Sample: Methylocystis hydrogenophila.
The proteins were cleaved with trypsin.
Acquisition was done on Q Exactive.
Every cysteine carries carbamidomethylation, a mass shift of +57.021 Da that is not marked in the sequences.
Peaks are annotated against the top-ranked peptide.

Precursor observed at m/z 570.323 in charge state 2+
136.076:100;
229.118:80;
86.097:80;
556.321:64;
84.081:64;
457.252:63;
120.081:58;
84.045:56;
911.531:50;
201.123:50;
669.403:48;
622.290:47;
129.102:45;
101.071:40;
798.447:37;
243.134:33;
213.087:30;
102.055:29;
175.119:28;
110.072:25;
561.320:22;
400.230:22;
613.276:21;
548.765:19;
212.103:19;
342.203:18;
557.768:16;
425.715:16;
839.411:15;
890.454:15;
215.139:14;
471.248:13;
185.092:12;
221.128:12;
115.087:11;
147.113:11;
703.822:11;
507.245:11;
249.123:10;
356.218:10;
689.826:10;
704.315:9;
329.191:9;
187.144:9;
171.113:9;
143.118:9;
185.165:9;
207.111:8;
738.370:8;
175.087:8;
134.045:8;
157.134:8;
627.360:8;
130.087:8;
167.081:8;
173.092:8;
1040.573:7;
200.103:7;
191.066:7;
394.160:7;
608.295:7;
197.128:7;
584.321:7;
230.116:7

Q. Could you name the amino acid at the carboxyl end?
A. Arginine [R].

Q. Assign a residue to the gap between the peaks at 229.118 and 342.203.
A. Subtraction gives 113.085, which matches the residue mass of leucine or isoleucine (L/I) (113.084).

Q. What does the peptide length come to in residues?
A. Its length is 10 residues.

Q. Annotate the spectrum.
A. 175.119 is y1, 400.230 is y3, 457.252 is y4, 556.321 is y5, 669.403 is y6, 798.447 is y7, 911.531 is y8, 1040.573 is y9, 229.118 is b2, 342.203 is b3, 471.248 is b4, 201.123 is a2, 561.320 is parent-H2O^2, 356.218 is internal-LEI, 84.045 is immonium E-H2O, 86.097 is immonium L/I, 101.071 is immonium Q, 102.055 is immonium E

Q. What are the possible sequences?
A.
* VELEIVGPQR [99%]